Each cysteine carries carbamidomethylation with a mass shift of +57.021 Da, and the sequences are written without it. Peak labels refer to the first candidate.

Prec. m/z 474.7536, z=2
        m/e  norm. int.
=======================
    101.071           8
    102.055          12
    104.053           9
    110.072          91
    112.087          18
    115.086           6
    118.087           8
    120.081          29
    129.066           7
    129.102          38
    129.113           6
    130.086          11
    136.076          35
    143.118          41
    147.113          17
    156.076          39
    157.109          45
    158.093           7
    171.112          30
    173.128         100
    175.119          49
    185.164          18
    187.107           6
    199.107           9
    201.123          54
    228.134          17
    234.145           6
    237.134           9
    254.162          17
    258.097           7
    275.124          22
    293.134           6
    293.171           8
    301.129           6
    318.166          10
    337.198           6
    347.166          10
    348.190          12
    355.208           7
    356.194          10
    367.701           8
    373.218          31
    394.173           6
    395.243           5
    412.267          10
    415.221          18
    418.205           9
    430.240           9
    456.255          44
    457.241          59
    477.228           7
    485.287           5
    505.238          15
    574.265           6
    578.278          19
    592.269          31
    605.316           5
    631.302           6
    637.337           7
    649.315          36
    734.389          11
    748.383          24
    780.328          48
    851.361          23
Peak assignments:
ion	m/z
y1 +K	147.113
y2 +S	234.145
y3 +N	348.190
y4 +E	477.228
y5 +T	578.278
y6 +A	649.315
y7 +V	748.383
b2 +SL	201.123
y1-H2O	129.102
y1-NH3	130.086
y6-H2O	631.302
a2	173.128
imm E	102.055
Hits: {"SLVATENSK": "99%"}
Molecular formula: C39H69N11O16
Share of listed intensity explained: 27%
Observed mass: 947.493 Da
Order taken from the database: S1-L2

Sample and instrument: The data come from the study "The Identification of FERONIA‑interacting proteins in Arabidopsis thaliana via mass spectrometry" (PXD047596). Sample source (organism): Arabidopsis thaliana. Digest: trypsin. The spectra come from Q Exactive HF-X, and fragmentation was by HCD.